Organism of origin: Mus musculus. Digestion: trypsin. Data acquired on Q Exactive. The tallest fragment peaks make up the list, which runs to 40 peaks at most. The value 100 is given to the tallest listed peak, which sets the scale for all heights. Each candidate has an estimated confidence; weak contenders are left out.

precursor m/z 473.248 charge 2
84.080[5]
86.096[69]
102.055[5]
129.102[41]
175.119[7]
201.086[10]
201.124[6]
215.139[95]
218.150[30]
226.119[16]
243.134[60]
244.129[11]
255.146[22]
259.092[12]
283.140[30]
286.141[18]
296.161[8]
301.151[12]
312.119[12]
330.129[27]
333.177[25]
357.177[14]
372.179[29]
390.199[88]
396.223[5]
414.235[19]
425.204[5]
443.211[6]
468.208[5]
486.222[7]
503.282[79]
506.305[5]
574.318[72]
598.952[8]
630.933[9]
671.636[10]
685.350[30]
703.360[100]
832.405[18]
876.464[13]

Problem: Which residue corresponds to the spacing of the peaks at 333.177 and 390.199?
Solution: The separation is 57.022, consistent with glycine (G) at residue mass 57.021.

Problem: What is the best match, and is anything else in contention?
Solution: {"IEEALGDKA": "99%"}

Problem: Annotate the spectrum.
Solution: y(2) +KA = 218.150; y(3) +D = 333.177; y(4) +G = 390.199; y(5) +L = 503.282; y(6) +A = 574.318; y(7) +E = 703.360; y(8) +E = 832.405; b(2) +IE = 243.134; b(3) +E = 372.179; b(4) +A = 443.211; y(2)-NH3 = 201.124; y(7)-H2O = 685.350; b(4)-H2O = 425.204; a(2) = 215.139; internal EA = 201.086; internal DK = 244.129; internal EE = 259.092; internal LGD = 286.141; internal GDK = 301.151; internal EEA-H2O = 312.119; internal EEA = 330.129; internal ALGD = 357.177; internal LGDK = 414.235; immonium K-NH3 = 84.080; immonium L/I = 86.096; immonium E = 102.055

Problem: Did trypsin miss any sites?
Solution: Number missed: 1, directly after K8.

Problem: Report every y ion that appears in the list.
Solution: y2, y3, y4, y5, y6, y7 and y8.

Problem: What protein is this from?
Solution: Beta-enolase (Eno3, P21550), residues 413 to 421.

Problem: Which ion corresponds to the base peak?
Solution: The annotation at m/z 703.360 is y(7), which stands for the last 7 residues (EALGDKA), charge 1+.